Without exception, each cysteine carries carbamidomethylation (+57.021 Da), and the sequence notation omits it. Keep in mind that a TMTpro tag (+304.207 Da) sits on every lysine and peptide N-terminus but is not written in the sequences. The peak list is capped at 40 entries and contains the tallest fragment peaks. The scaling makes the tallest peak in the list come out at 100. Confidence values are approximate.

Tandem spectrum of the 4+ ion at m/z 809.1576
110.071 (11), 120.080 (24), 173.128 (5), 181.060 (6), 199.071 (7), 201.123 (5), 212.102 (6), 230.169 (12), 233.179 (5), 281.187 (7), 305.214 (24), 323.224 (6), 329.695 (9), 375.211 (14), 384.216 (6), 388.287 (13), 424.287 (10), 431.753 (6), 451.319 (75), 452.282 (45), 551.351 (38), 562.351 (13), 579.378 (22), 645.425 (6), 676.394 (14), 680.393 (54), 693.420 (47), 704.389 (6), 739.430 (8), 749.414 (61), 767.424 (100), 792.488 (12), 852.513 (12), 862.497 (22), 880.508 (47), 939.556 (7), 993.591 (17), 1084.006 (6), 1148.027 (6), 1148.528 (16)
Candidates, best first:
#1 FVESILSNNTTDDHCQEFVNQK (secure, 99%)
PTMs: only the fixed ones; Theoretical neutral mass: 3232.5956 Da; Explained intensity: 86%; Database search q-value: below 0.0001; Protein's organism: Homo sapiens; Order taken from the database: S7-E17
Peak labels: 451.319: y(1); 579.378: y(2); 693.420: y(3); 792.488: y(4); 939.556: y(5); 452.282: b(1); 551.351: b(2); 680.393: b(3); 767.424: b(4); 880.508: b(5); 993.591: b(6); 1148.027: b(17)(2+); 562.351: y(2)-17; 676.394: y(3)-17; 749.414: b(4)-18; 862.497: b(5)-18; 424.287: a(1); 739.430: a(4); 852.513: a(5); 173.128: internal-SI-28; 201.123: internal-SI; 110.071: imm. H; 120.080: imm. F; 305.214: cleaved tag; 1148.528: b(17)(2+)+i

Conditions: The sample comes from Homo sapiens. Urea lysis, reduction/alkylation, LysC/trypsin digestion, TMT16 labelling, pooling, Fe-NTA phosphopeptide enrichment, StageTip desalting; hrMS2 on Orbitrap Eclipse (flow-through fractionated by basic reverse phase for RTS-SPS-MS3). The sample: strain: RPE1; material: cells; tmt mix: wild type and Cdh1 mutant, barasertib and untreated. The protein sample was treated with trypsin for digestion. The instrument was Orbitrap Eclipse, and the fragmentation method was HCD.